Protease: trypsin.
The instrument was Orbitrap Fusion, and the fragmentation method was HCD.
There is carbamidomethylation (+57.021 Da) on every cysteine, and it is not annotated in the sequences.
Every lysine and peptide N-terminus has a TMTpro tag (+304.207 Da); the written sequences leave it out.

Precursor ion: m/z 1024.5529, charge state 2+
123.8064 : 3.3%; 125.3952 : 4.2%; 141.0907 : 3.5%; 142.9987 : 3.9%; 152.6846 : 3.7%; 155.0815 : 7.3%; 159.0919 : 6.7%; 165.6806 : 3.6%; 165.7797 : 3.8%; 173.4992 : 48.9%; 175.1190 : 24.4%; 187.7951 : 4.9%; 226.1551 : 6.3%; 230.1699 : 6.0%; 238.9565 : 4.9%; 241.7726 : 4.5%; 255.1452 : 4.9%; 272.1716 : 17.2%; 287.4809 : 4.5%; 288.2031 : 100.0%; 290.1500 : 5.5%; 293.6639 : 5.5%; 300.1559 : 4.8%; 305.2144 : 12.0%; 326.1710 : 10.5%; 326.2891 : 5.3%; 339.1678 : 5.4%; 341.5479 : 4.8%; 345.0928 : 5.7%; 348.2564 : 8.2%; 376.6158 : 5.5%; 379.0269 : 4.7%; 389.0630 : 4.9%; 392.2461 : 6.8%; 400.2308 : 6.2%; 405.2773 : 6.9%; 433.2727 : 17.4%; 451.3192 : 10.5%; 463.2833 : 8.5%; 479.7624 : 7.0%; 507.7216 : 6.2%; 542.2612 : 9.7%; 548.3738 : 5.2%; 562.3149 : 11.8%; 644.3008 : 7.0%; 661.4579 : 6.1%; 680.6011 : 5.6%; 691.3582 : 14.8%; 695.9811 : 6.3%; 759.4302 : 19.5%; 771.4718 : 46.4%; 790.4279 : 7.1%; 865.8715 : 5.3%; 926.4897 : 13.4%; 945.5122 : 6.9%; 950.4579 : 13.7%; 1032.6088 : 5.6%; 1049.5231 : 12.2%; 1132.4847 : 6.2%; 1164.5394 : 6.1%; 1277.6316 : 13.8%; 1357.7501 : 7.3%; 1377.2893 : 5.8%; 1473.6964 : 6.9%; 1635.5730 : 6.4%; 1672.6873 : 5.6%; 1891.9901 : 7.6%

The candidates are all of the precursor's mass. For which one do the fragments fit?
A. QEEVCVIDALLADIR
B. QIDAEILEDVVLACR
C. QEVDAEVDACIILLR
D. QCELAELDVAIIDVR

Option A.

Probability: 99%
Ion assignments: y1 at 175.1190 | y2 at 288.2031 | int. IDA at 300.1559 | tag ion at 305.2144 | a1 at 405.2773 | b1 at 433.2727 | b2 at 562.3149 | b3 at 691.3582 | y7 at 771.4718 | b4 at 790.4279 | b5 at 950.4579 | b6 at 1049.5231 | b8 at 1277.6316 | y12 at 1357.7501